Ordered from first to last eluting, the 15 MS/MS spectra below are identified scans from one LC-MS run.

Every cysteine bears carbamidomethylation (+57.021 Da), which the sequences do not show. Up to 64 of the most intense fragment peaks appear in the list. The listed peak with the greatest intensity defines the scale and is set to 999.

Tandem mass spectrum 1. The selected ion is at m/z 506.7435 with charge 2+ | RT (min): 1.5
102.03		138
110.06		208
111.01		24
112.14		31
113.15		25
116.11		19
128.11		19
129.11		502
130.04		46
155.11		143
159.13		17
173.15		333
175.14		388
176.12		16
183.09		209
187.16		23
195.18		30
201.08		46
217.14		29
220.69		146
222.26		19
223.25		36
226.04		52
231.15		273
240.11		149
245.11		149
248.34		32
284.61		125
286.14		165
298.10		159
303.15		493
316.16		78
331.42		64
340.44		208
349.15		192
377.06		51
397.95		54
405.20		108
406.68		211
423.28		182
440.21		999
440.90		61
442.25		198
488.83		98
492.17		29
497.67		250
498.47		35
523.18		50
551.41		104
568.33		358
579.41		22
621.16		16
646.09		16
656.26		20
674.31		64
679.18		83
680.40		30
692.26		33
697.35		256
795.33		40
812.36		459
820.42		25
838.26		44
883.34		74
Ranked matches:
- EADEKHQR [secure, 99%]
Matched intensity: 66%
Bonds covered: 7 of 7
What each peak is: 440.21 (y3), 303.15 (y2), 812.36 (y6), 175.14 (y1), 568.33 (y4), 173.15 (a2), 697.35 (y5), 497.67 (parent-H2O²⁺), 406.68 (y6²⁺), 183.09 (b2-H2O), 110.06 (Imm-H), 442.25 (y7²⁺), 349.15 (y5²⁺), 423.28 (y3-NH3), 286.14 (y2-NH3), 298.10 (b3-H2O), 102.03 (a1), 284.61 (y4²⁺), 316.16 (b3), 883.34 (y7), 201.08 (b2), 838.26 (b7), 795.33 (y6-NH3), 692.26 (b6-H2O), 820.42 (b7-H2O)

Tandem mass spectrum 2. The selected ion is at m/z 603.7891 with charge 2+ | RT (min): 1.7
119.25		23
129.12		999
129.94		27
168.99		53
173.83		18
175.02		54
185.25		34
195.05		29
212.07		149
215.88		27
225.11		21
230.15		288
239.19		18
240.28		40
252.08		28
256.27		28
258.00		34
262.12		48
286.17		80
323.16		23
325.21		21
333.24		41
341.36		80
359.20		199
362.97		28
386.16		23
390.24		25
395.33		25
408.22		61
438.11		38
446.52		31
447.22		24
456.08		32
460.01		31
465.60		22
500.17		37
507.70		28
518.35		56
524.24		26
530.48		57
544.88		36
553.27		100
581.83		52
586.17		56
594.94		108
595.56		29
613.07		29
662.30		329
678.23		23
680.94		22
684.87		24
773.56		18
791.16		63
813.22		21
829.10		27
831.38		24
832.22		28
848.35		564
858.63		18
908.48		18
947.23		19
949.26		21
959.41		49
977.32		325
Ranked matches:
- TKEGEGSQQSR [secure, 99%]
Matched intensity: 48%
Bonds covered: 8 of 10
What each peak is: 848.35 (y8), 662.30 (y6), 977.32 (y9), 230.15 (b2), 359.20 (b3), 212.07 (b2-H2O), 594.94 (parent-H2O²⁺), 553.27 (y10²⁺), 518.35 (y4), 175.02 (y1), 959.41 (y9-H2O), 262.12 (y2), 500.17 (y4-H2O), 390.24 (y3), 831.38 (y8-NH3)

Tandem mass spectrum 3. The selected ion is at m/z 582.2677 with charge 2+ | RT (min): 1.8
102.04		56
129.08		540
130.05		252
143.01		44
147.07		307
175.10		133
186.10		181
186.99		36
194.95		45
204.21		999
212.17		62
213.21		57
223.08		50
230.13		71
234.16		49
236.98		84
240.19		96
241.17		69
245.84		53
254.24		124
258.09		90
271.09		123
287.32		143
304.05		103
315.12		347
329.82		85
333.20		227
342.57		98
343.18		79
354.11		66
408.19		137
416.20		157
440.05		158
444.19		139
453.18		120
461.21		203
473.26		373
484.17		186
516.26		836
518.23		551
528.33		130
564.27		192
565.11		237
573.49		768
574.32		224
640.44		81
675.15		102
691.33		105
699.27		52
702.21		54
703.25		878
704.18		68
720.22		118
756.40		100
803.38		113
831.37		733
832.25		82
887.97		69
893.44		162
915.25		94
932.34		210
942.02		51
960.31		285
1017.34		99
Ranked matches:
- NRSDTEQEGK [secure, 99%]
Matched intensity: 60%
Bonds covered: 6 of 9
What each peak is: 204.21 (y2), 703.25 (b6), 516.26 (y9-H2O²⁺), 573.49 (parent-H2O²⁺), 831.37 (b7), 129.08 (y1-H2O), 473.26 (b4), 147.07 (y1), 960.31 (b8), 333.20 (y3), 461.21 (y4), 186.10 (y2-H2O), 893.44 (y8), 416.20 (b7²⁺), 444.19 (y4-NH3), 254.24 (b2-NH3), 271.09 (b2), 803.38 (a7), 691.33 (y6), 1017.34 (b9), 832.25 (b7 13C), 704.18 (b6 13C)

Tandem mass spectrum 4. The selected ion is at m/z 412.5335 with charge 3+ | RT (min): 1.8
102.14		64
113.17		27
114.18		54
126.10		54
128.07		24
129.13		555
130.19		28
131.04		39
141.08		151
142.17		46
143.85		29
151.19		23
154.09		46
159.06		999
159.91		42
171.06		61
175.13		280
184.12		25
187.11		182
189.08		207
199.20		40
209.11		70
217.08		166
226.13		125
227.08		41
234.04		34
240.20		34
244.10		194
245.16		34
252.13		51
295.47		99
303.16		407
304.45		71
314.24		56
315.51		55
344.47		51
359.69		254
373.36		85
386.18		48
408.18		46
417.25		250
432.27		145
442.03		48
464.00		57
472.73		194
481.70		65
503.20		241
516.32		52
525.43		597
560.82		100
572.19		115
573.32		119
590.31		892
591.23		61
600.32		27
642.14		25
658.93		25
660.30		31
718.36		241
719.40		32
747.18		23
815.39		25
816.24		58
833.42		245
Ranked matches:
- DASEDKSAEKR [secure, 99%]
Matched intensity: 66%
Bonds covered: 10 of 10
What each peak is: 159.06 (a2), 590.31 (y5), 525.43 (y9²⁺), 303.16 (y2), 175.13 (y1), 359.69 (y6²⁺), 417.25 (y7²⁺), 833.42 (y7), 718.36 (y6), 503.20 (y4), 472.73 (y8-H2O²⁺), 187.11 (b2), 217.08 (y3²⁺), 432.27 (y3), 573.32 (y5-NH3), 560.82 (y10²⁺), 295.47 (y5²⁺), 481.70 (y8²⁺), 591.23 (y5 13C), 252.13 (y4²⁺), 719.40 (y6 13C), 815.39 (y7-H2O)

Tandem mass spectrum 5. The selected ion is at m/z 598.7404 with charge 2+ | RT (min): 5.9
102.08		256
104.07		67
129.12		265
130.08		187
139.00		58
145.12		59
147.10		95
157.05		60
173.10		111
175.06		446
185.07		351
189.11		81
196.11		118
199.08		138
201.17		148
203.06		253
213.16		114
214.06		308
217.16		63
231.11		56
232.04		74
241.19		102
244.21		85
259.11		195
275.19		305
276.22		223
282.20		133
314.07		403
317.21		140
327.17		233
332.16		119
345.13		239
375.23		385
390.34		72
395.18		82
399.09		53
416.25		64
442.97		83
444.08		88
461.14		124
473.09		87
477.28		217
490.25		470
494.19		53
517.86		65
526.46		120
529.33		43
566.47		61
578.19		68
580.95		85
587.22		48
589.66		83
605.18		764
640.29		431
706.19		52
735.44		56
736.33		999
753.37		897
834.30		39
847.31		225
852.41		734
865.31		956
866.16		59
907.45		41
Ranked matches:
- DSEEMDDVTR [secure, 99%]
Matched intensity: 46%
Bonds covered: 6 of 9
What each peak is: 736.33 (y6), 865.31 (y7), 605.18 (y5), 490.25 (y4), 175.06 (a2 or y1), 314.07 (b3-H2O), 375.23 (y3), 185.07 (b2-H2O), 203.06 (b2), 847.31 (y7-H2O), 259.11 (y2-NH3), 461.14 (b4), 332.16 (b3), 589.66 (parent-H2O²⁺), 104.07 (Imm-M), 157.05 (y1-H2O), 866.16 (y7 13C), 587.22 (y5-H2O)

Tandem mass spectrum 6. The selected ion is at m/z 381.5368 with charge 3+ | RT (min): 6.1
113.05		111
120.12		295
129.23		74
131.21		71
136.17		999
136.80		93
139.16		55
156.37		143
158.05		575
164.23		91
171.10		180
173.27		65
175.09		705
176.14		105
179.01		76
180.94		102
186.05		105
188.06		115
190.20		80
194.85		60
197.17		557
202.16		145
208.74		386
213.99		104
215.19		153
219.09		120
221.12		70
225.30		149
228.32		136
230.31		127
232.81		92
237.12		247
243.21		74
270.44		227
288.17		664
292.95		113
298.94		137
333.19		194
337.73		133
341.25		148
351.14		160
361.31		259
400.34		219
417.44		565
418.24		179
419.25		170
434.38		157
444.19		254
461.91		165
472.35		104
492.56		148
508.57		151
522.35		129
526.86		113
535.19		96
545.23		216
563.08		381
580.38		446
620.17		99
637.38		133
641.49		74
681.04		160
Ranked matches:
- GRFTTYEIR [secure, 99%]
Matched intensity: 45%
Bonds covered: 7 of 8
What each peak is: 136.17 (Imm-Y), 175.09 (y1), 288.17 (y2), 417.44 (y3), 197.17 (b2-NH3), 580.38 (y4), 563.08 (b5), 120.12 (Imm-F), 361.31 (b3), 333.19 (a3), 418.24 (y3 13C), 341.25 (y5²⁺), 186.05 (a2), 213.99 (b2)

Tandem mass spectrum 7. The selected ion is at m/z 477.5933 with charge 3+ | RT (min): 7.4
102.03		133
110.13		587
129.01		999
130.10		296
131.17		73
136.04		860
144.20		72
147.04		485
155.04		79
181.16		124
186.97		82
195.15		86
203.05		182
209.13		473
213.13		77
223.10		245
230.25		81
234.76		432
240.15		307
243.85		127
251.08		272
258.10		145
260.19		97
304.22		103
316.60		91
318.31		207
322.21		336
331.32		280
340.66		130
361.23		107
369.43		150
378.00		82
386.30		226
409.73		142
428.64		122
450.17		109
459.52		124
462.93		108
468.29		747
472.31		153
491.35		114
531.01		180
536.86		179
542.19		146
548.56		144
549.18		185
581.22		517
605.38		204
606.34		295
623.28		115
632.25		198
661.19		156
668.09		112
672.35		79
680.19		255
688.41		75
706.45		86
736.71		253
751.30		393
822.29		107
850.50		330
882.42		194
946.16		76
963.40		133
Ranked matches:
- KEQYSDVLHALK [secure, 99%]
Matched intensity: 51%
Bonds covered: 9 of 11
What each peak is: 129.01 (y1-H2O), 136.04 (Imm-Y), 468.29 (y4), 110.13 (Imm-H), 581.22 (y5), 147.04 (y1), 234.76 (y4²⁺), 751.30 (b6), 850.50 (b7), 240.15 (b2-H2O), 331.32 (y3), 386.30 (b3), 882.42 (y8), 549.18 (b4), 258.10 (b2), 963.40 (b8), 340.66 (y6²⁺), 450.17 (y4-H2O), 260.19 (y2)

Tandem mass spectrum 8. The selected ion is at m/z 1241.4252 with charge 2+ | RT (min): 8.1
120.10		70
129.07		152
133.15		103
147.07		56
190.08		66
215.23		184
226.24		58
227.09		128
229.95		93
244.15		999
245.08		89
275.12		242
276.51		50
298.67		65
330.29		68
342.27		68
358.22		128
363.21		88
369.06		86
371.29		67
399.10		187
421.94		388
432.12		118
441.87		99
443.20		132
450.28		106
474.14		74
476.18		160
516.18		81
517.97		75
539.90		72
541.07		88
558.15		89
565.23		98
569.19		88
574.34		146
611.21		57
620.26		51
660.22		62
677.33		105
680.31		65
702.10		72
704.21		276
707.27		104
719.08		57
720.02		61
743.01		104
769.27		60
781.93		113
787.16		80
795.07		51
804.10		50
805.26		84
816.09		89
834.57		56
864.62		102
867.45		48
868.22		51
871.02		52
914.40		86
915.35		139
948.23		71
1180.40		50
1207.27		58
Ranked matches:
- CNM[Oxidation]FDDCGDGSDEEDCSIDPK [probable, 90%]
Matched intensity: 35%
Bonds covered: 6 of 20
What each peak is: 244.15 (y2), 421.94 (b3), 275.12 (b2), 129.07 (y1-H2O), 227.09 (y2-NH3), 133.15 (a1), 541.07 (a4), 569.19 (b4), 120.10 (Imm-F), 342.27 (y3-NH3), 226.24 (y2-H2O), 834.57 (y7), 147.07 (y1)

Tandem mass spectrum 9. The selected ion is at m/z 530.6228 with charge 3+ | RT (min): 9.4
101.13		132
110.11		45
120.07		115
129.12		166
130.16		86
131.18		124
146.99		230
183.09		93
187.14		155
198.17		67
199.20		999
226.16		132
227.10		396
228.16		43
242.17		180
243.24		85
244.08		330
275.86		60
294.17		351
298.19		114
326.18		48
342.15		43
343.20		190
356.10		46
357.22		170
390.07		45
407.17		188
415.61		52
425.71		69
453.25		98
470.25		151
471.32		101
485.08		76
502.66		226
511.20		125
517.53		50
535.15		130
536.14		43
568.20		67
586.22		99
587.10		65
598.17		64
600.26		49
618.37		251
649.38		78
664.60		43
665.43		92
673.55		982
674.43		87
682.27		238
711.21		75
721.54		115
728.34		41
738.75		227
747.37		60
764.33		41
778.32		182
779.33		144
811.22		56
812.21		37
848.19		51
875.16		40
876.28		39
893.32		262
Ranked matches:
- LLQDVQDENKLFK [secure, 99%]
Matched intensity: 43%
Bonds covered: 12 of 12
What each peak is: 199.20 (a2), 227.10 (b2), 294.17 (y2), 893.32 (y7), 618.37 (y10²⁺), 682.27 (y11²⁺), 146.99 (y1), 738.75 (y12²⁺), 407.17 (y3), 778.32 (y6), 470.25 (b4), 535.15 (y4), 511.20 (y8²⁺), 120.07 (Imm-F), 649.38 (y5), 536.14 (y4 13C)

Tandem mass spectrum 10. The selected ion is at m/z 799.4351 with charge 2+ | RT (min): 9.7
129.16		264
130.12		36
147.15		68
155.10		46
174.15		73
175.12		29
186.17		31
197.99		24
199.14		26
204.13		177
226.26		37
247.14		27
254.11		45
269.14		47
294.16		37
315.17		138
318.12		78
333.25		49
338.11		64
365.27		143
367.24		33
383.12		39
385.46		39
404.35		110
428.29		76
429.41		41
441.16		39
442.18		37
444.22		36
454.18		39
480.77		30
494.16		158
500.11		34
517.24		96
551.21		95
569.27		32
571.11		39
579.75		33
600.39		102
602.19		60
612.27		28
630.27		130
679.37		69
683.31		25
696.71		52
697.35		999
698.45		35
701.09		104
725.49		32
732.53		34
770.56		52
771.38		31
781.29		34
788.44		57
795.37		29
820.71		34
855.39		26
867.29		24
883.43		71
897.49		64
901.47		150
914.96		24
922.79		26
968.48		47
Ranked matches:
- KADMALASIPPVAEGK [secure, 99%]
Matched intensity: 58%
Bonds covered: 11 of 15
What each peak is: 697.35 (y7), 129.16 (y1-H2O), 204.13 (y2), 901.47 (b9), 315.17 (b3), 630.27 (b6), 404.35 (y4), 600.39 (y6), 517.24 (b5), 428.29 (b4-H2O), 883.43 (b9-H2O), 679.37 (y7-H2O), 147.15 (y1), 897.49 (y9), 788.44 (b8), 333.25 (y3), 968.48 (y10), 698.45 (y7 13C), 186.17 (y2-H2O), 612.27 (b6-H2O), 683.31 (b7-H2O)

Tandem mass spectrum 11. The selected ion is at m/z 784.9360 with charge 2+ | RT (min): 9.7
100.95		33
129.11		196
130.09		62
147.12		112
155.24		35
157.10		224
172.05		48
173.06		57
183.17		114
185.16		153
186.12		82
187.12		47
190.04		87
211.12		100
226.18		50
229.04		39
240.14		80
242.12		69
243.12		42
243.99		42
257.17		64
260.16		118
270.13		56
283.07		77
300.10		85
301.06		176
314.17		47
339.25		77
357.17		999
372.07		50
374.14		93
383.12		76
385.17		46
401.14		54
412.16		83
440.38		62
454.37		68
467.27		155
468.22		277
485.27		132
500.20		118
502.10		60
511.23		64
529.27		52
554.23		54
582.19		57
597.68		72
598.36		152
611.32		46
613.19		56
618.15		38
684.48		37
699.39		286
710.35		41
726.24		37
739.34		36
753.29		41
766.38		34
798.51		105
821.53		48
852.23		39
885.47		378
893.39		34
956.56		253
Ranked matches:
- LADGQQASVTLQPLK [secure, 99%]
Matched intensity: 57%
Bonds covered: 9 of 14
What each peak is: 357.17 (y3 or b4), 885.47 (y8), 699.39 (y6), 468.22 (b5-NH3 or y4-NH3), 956.56 (y9), 157.10 (a2), 129.11 (y1-H2O), 467.27 (y4-H2O or b5-H2O), 185.16 (b2), 598.36 (y5), 485.27 (y4 or b5), 260.16 (y2), 147.12 (y1), 798.51 (y7), 300.10 (b3), 242.12 (y2-H2O), 613.19 (b6), 753.29 (b8-H2O)

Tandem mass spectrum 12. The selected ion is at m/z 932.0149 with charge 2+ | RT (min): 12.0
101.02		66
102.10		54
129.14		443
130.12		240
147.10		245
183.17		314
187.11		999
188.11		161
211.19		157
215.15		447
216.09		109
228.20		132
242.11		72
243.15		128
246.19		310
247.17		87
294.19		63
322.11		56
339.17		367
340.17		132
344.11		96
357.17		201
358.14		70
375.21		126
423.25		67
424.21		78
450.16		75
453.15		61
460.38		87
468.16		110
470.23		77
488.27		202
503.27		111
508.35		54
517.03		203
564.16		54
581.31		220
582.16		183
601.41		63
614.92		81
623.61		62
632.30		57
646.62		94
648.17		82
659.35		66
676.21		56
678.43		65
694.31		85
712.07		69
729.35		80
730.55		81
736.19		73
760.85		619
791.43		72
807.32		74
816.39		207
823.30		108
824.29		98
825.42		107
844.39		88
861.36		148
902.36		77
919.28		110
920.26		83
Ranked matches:
- TLEPLQLSHDQLLEVK [secure, 99%]
Matched intensity: 46%
Bonds covered: 10 of 15
What each peak is: 187.11 (a2), 760.85 (y13²⁺), 215.15 (b2), 129.14 (y1-H2O), 246.19 (y2), 147.10 (y1), 488.27 (y4), 357.17 (y3-H2O), 228.20 (y2-H2O), 375.21 (y3), 344.11 (b3), 844.39 (y7), 729.35 (y6), 424.21 (b4-NH3), 470.23 (y4-H2O), 712.07 (y12²⁺), 423.25 (b4-H2O), 601.41 (y5)

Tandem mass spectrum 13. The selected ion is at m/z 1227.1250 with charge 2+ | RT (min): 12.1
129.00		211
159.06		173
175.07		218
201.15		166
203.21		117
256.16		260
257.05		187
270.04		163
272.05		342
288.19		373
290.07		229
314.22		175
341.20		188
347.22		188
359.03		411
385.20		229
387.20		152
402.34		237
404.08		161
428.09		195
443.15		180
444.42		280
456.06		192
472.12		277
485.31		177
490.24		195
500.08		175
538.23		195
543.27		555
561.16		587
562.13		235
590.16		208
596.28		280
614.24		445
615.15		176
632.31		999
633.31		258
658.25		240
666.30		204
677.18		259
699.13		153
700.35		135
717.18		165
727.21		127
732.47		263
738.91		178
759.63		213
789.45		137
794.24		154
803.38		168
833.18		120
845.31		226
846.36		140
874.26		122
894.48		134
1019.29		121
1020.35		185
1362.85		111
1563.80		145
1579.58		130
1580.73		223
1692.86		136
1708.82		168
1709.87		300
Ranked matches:
- ASDSAEAIEAFQLTPQQQHLIR [secure, 98%]
Matched intensity: 40%
Bonds covered: 10 of 21
What each peak is: 632.31 (b7), 561.16 (b6), 543.27 (b6-H2O), 614.24 (b7-H2O), 288.19 (y2), 256.16 (b3-H2O), 633.31 (b7 13C), 562.13 (b6 13C), 175.07 (y1), 666.30 (y5), 538.23 (y4), 615.15 (b7-H2O 13C), 159.06 (b2), 1708.82 (y14), 717.18 (a8), 270.04 (y2-H2O), 404.08 (a5), 794.24 (y6), 727.21 (b8-H2O), 874.26 (b9)

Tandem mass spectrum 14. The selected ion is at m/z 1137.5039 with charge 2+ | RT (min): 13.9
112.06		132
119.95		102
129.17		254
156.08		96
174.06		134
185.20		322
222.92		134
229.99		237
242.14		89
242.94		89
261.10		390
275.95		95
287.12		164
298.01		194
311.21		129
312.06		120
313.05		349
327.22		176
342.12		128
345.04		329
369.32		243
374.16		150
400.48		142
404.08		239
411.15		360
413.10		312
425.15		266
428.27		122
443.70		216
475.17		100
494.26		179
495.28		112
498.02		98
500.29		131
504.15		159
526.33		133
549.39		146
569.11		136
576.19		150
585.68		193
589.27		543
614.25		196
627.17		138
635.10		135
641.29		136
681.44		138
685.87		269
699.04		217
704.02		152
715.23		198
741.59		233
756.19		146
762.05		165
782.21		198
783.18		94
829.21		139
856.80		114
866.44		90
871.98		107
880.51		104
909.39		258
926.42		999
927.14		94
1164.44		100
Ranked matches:
- EMVDNDLGFQQAPLMCYSR [secure, 99%]
Matched intensity: 23%
Bonds covered: 5 of 18
What each peak is: 926.42 (y7), 589.27 (b5), 261.10 (b2), 425.15 (y3), 909.39 (y7-NH3), 342.12 (b3-H2O), 119.95 (Imm-F), 475.17 (b4)

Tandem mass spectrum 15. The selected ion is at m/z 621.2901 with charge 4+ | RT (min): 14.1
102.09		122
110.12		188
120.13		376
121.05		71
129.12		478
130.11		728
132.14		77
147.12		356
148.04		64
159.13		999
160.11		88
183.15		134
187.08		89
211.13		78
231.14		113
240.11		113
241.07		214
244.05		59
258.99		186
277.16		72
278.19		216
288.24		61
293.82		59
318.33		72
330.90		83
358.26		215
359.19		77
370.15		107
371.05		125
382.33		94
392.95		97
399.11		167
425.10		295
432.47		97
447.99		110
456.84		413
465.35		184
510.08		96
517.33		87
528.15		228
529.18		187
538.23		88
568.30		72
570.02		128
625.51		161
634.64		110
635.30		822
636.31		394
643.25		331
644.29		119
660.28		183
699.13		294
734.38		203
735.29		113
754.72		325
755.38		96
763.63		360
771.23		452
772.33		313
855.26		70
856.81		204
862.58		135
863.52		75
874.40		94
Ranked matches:
- GGFHEDQWEEEFDKIPLFMK [secure, 99%]
Matched intensity: 53%
Bonds covered: 13 of 19
What each peak is: 159.13 (Imm-W), 635.30 (y5), 129.12 (y1-H2O), 771.23 (b7), 636.31 (y5 13C), 120.13 (Imm-F), 763.63 (y12²⁺), 147.12 (y1), 643.25 (b6), 425.10 (y3), 699.13 (y11²⁺), 528.15 (b5), 278.19 (y2), 856.81 (y13²⁺), 110.12 (Imm-H), 399.11 (b4), 570.02 (y9²⁺), 644.29 (b6 13C), 634.64 (y10²⁺), 510.08 (b5-H2O), 538.23 (y4), 318.33 (y5²⁺), 244.05 (b3-H2O)

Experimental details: The data also support Vero E6 genome annotation and spectral libraries for DIA and PRM assays of viral proteins. Cell line lysates digested to peptides, analysed on an Orbitrap Fusion Lumos; includes stable isotope labelled and PRM assays; these runs are reprocessed search results. The proteins were cleaved with trypsin. The mass spectrometer was Orbitrap Fusion Lumos. Fragment masses are of low resolution, good to about 0.5 m/z.